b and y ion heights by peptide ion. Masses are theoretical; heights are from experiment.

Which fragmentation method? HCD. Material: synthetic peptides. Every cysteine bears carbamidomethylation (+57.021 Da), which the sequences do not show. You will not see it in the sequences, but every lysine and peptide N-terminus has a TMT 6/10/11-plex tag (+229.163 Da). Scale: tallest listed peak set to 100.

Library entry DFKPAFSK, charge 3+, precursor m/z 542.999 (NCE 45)
-----
m/z=345.197, I=100.0, ann=b1
m/z=376.276, I=35.0, ann=y1
m/z=389.737, I=1.0, ann=y5^2+
m/z=425.265, I=25.0, ann=b3^2+
m/z=463.308, I=37.0, ann=y2
m/z=473.792, I=5.0, ann=b4^2+
m/z=492.266, I=25.0, ann=b2
m/z=568.366, I=6.0, ann=y6^2+
m/z=582.845, I=5.0, ann=b6^2+
m/z=610.376, I=23.0, ann=y3
m/z=626.361, I=3.0, ann=b7^2+
m/z=641.900, I=11.0, ann=y7^2+
m/z=681.413, I=11.0, ann=y4
m/z=778.466, I=66.0, ann=y5
m/z=849.523, I=4.0, ann=b3
-----

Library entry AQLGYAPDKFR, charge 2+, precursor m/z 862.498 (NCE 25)
-----
m/z=175.119, I=18.0, ann=y1
m/z=301.207, I=23.0, ann=b1
m/z=322.187, I=3.0, ann=y2
m/z=429.266, I=32.0, ann=b2
m/z=542.350, I=37.0, ann=b3
m/z=591.827, I=5.0, ann=y8^2+
m/z=599.371, I=12.0, ann=b4
m/z=648.369, I=5.0, ann=y9^2+
m/z=679.445, I=100.0, ann=y3
m/z=712.398, I=10.0, ann=y10^2+
m/z=762.435, I=22.0, ann=b5
m/z=775.443, I=9.0, ann=b10^2+
m/z=833.472, I=34.0, ann=b6
m/z=891.525, I=28.0, ann=y5
m/z=962.562, I=23.0, ann=y6
m/z=1045.552, I=88.0, ann=b8
m/z=1125.625, I=10.0, ann=y7
m/z=1182.647, I=41.0, ann=y8
m/z=1295.731, I=20.0, ann=y9
m/z=1423.790, I=14.0, ann=y10
m/z=1549.878, I=12.0, ann=b10
-----

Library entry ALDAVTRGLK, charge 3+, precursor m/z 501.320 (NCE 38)
-----
m/z=301.207, I=16.0, ann=b1
m/z=351.745, I=5.0, ann=y4^2+
m/z=376.276, I=36.0, ann=y1
m/z=402.269, I=4.0, ann=y5^2+
m/z=414.291, I=12.0, ann=b2
m/z=451.803, I=3.0, ann=y6^2+
m/z=478.790, I=11.0, ann=b7^2+
m/z=487.321, I=100.0, ann=y7^2+
m/z=489.360, I=12.0, ann=y2
m/z=507.301, I=3.0, ann=b8^2+
m/z=529.318, I=92.0, ann=b3
m/z=544.835, I=5.0, ann=y8^2+
m/z=546.381, I=51.0, ann=y3
m/z=563.843, I=2.0, ann=b9^2+
m/z=600.355, I=52.0, ann=b4
m/z=699.424, I=19.0, ann=b5
m/z=800.472, I=4.0, ann=b6
-----

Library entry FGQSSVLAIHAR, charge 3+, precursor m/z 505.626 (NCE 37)
-----
m/z=175.119, I=38.0, ann=y1
m/z=192.111, I=14.0, ann=y3^2+
m/z=246.156, I=14.0, ann=y2
m/z=248.653, I=11.0, ann=y4^2+
m/z=284.172, I=11.0, ann=y5^2+
m/z=340.714, I=7.0, ann=y6^2+
m/z=377.239, I=15.0, ann=b1
m/z=383.215, I=42.0, ann=y3
m/z=434.260, I=24.0, ann=b2
m/z=562.319, I=41.0, ann=b3
m/z=567.336, I=100.0, ann=y5
m/z=649.351, I=32.0, ann=b4
m/z=680.420, I=94.0, ann=y6
m/z=736.383, I=72.0, ann=b5
m/z=835.451, I=43.0, ann=b6
m/z=866.521, I=6.0, ann=y8
m/z=948.535, I=8.0, ann=b7
m/z=1019.572, I=6.0, ann=b8
-----

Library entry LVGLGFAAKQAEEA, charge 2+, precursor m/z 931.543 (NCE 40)
-----
m/z=343.254, I=100.0, ann=b1
m/z=442.323, I=41.0, ann=b2
m/z=499.344, I=48.0, ann=b3
m/z=612.428, I=20.0, ann=b4
m/z=658.429, I=16.0, ann=b9^2+
m/z=669.450, I=25.0, ann=b5
m/z=722.458, I=11.0, ann=b10^2+
m/z=757.977, I=6.0, ann=b11^2+
m/z=816.518, I=22.0, ann=b6
m/z=822.498, I=9.0, ann=b12^2+
m/z=887.555, I=21.0, ann=b7
m/z=904.494, I=14.0, ann=y6
m/z=958.592, I=12.0, ann=b8
m/z=975.531, I=10.0, ann=y7
m/z=1046.568, I=7.0, ann=y8
m/z=1193.636, I=3.0, ann=y9
m/z=1250.658, I=9.0, ann=y10
m/z=1420.763, I=7.0, ann=y12
m/z=1519.832, I=3.0, ann=y13
-----

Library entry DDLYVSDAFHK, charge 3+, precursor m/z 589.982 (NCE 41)
-----
m/z=257.171, I=61.0, ann=y2^2+
m/z=330.705, I=6.0, ann=y3^2+
m/z=345.197, I=8.0, ann=b1
m/z=366.224, I=5.0, ann=y4^2+
m/z=376.276, I=100.0, ann=y1
m/z=460.224, I=73.0, ann=b2
m/z=513.335, I=64.0, ann=y2
m/z=573.308, I=88.0, ann=b3
m/z=660.403, I=15.0, ann=y3
m/z=731.440, I=8.0, ann=y4
m/z=736.371, I=97.0, ann=b4
m/z=835.440, I=17.0, ann=b5
m/z=846.467, I=3.0, ann=y5
m/z=922.472, I=5.0, ann=b6
m/z=933.499, I=10.0, ann=y6
m/z=1037.499, I=37.0, ann=b7
m/z=1108.536, I=12.0, ann=b8
-----

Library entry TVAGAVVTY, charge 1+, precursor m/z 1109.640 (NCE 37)
-----
m/z=283.129, I=2.0, ann=y2
m/z=331.218, I=36.0, ann=b1
m/z=430.286, I=35.0, ann=b2
m/z=501.323, I=29.0, ann=b3
m/z=558.345, I=63.0, ann=b4
m/z=629.382, I=100.0, ann=b5
m/z=728.450, I=46.0, ann=b6
m/z=827.519, I=11.0, ann=b7
m/z=928.567, I=2.0, ann=b8
-----

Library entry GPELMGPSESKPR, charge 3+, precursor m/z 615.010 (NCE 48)
-----
m/z=175.119, I=22.0, ann=y1
m/z=272.172, I=28.0, ann=y2
m/z=287.192, I=45.0, ann=b1
m/z=315.218, I=1.0, ann=y3^2+
m/z=358.734, I=7.0, ann=y4^2+
m/z=384.244, I=5.0, ann=b2
m/z=513.287, I=100.0, ann=b3
m/z=515.298, I=5.0, ann=y7^2+
m/z=543.809, I=4.0, ann=y8^2+
m/z=609.329, I=2.0, ann=y9^2+
m/z=626.371, I=40.0, ann=b4
m/z=629.430, I=2.0, ann=y3
m/z=665.871, I=1.0, ann=y10^2+
m/z=716.462, I=9.0, ann=y4
m/z=757.412, I=9.0, ann=b5
m/z=786.429, I=1.0, ann=b11^2+
m/z=814.433, I=9.0, ann=b6
m/z=845.504, I=2.0, ann=y5
m/z=911.486, I=1.0, ann=b7
m/z=932.536, I=4.0, ann=y6
m/z=1029.589, I=6.0, ann=y7
m/z=1086.610, I=11.0, ann=y8
m/z=1217.651, I=7.0, ann=y9
m/z=1330.735, I=2.0, ann=y10
m/z=1459.778, I=1.0, ann=y11
-----

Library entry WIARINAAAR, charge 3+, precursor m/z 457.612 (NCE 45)
-----
m/z=175.119, I=100.0, ann=y1
m/z=246.156, I=10.0, ann=y2
m/z=317.193, I=13.0, ann=y3
m/z=378.740, I=11.0, ann=b4^2+
m/z=416.250, I=58.0, ann=b1
m/z=421.751, I=5.0, ann=y8^2+
m/z=478.293, I=9.0, ann=y9^2+
m/z=492.303, I=15.0, ann=b6^2+
m/z=502.273, I=35.0, ann=y5
m/z=527.822, I=8.0, ann=b7^2+
m/z=529.334, I=47.0, ann=b2
m/z=563.340, I=6.0, ann=b8^2+
m/z=600.371, I=23.0, ann=b3
m/z=615.357, I=24.0, ann=y6
-----

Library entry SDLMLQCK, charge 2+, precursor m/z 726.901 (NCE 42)
-----
m/z=317.202, I=12.0, ann=b1
m/z=376.276, I=26.0, ann=y1
m/z=432.229, I=100.0, ann=b2
m/z=536.306, I=17.0, ann=y2
m/z=545.313, I=41.0, ann=b3
m/z=664.365, I=11.0, ann=y3
m/z=676.354, I=34.0, ann=b4
m/z=777.449, I=7.0, ann=y4
m/z=789.438, I=11.0, ann=b5
m/z=908.490, I=3.0, ann=y5
m/z=917.496, I=6.0, ann=b6
-----